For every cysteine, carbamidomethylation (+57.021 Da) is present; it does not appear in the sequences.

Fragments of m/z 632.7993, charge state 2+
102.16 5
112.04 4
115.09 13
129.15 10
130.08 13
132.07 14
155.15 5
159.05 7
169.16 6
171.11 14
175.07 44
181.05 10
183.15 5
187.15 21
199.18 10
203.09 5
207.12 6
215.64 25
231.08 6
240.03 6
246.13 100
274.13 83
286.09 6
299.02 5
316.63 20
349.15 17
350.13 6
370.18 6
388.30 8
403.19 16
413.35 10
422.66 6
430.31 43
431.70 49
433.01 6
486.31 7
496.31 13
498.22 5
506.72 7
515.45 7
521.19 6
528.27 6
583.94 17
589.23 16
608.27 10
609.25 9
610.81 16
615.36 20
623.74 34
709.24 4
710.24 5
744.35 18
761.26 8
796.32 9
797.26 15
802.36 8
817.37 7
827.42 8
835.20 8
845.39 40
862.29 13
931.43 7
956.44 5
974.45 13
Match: SWETESDRVR, secure, 99%
PTMs: none; Molecular formula: C52H81N17O20; Calculated monoisotopic mass: 1263.5844 Da; Share of listed intensity explained: 59%; Backbone bonds with an ion: 6 of 9; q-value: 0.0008; Neutral mass: 1263.584 Da
Marked peaks:
159.05 → Imm-W
175.07 → y1
246.13 → a2
274.13 → y2 or b2
316.63 → y5^2
403.19 → b3
430.31 → y3
431.70 → y7^2
486.31 → b4-H2O
496.31 → y8^2 or b8^2
528.27 → y4-NH3
589.23 → y9^2
615.36 → y5-NH3 or b5-H2O
623.74 → p-H2O^2
744.35 → y6-NH3
761.26 → y6
817.37 → b7-H2O
835.20 → b7
845.39 → y7-NH3
862.29 → y7
974.45 → y8-NH3 or b8-NH3

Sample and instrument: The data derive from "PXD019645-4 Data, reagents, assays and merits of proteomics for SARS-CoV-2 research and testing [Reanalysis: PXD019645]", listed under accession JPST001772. For digestion, trypsin was used. MS/MS acquired on Orbitrap Fusion Lumos. The fragment scans are low resolution (about ±0.5 m/z).